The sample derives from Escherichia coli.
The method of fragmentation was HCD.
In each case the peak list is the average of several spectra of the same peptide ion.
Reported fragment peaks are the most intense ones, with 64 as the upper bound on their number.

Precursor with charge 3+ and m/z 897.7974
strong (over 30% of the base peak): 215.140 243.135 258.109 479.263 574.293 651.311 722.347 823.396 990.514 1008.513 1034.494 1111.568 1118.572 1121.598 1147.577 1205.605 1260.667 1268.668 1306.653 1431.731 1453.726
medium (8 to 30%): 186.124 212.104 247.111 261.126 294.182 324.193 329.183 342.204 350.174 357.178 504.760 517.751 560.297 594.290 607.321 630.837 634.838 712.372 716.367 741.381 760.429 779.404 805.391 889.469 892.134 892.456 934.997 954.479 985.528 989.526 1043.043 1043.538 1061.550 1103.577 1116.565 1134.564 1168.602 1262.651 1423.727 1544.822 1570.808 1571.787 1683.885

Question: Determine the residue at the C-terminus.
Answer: K = lysine.

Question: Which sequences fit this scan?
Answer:
* ADAVLHDTPNILYFIK[Carboxymethyl]TAGNGQFK [confident]

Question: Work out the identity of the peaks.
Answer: 823.396 b8; 1008.513 y9; 1034.494 b10; 722.347 b7; 1147.577 b11; 990.514 y9-18; 479.263 y4; 1268.668 y11; 1260.667 b12; 258.109 b3; 574.293 b11^2+; 1111.568 y19^2+; 1431.731 y12; 1121.598 y10; 357.178 b4; 517.751 b10^2+; 1423.727 b13; 294.182 y2; 985.528 y17^2+; 1570.808 b14; 630.837 b12^2+; 1043.538 y18^2+ isotope; 1571.787 b14 isotope; 504.760 y9^2+; 712.372 b13^2+; 607.321 b6; 212.104 internal PN; 634.838 y11^2+; 1544.822 y13; 716.367 y12^2+; 329.183 a4; 1683.885 b15; 805.391 b8-18; 892.134 precursor-17^3+; 1103.577 y10-18; 934.997 y16^2+; 892.456 precursor-17^3+ isotope; 1043.043 y18^2+

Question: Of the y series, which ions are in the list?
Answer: y2, y4, y9, y10, y11, y12, y13, y16, y17, y18 and y19.

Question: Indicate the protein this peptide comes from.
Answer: Glutamine-binding periplasmic protein (glnH, P0AEQ3), residues 173 to 196.